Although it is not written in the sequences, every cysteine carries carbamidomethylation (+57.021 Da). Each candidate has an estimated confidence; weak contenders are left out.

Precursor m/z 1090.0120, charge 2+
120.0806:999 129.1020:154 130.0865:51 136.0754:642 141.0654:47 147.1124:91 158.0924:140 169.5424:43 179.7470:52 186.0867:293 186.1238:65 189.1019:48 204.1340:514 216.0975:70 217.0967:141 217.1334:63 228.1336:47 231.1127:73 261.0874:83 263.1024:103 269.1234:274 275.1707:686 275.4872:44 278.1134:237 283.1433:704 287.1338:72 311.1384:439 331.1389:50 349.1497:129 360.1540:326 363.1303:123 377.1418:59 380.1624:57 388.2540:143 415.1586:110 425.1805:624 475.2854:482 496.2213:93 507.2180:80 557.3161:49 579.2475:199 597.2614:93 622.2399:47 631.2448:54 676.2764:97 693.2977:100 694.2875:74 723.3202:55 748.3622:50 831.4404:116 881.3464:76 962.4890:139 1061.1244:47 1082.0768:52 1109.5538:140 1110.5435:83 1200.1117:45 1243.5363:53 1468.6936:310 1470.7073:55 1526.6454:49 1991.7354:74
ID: FYNATNPFDFMENISLAGK [confident]
Modifications: none | Intensity explained: 82% | Observed mass: 2178.009 Da | Stretches of unproven order: F1-Y2, P7-D9, M11-I14
Ion assignments: imm. F 120.0806, y1-H2O 129.1020, y1-NH3 130.0865, imm. Y 136.0754, y1 147.1124, int(NA-CO) 158.0924, int(NA) 186.0867, y2-H2O 186.1238, y2 204.1340, int(TN) 216.0975, int(NI) 228.1336, int(ME) 261.0874, int(FD) 263.1024, int(NAT-H2O) 269.1234, y3 275.1707, int(YN) 278.1134, a2 283.1433, int(NAT) 287.1338, b2 311.1384, int(YNA) 349.1497, int(PFD) 360.1540, y4 388.2540, b3 425.1805, y5 475.2854, b4 496.2213, int(PFDF) 507.2180, b5-H2O 579.2475, b5 597.2614, b6-H2O 693.2977, b6-NH3 694.2875, y9 962.4890, y10 1109.5538, y13 1468.6936

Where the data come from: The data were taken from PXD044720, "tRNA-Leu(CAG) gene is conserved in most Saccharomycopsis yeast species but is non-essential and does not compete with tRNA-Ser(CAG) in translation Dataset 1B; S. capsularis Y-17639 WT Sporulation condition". organism=Saccharomycopsis capsularis. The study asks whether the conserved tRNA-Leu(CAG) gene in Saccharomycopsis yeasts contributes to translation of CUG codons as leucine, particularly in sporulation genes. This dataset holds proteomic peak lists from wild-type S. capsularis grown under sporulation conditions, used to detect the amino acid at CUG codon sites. Conditions of this sample: strain: Y-17639; genotype: wild type; material: cells; medium: YM agar; time: 24 days; condition: sporulation. Proteins were digested with trypsin. Data were collected on Q Exactive. Processing: isotope clusters collapsed and converted to charge 1; other peaks left as measured.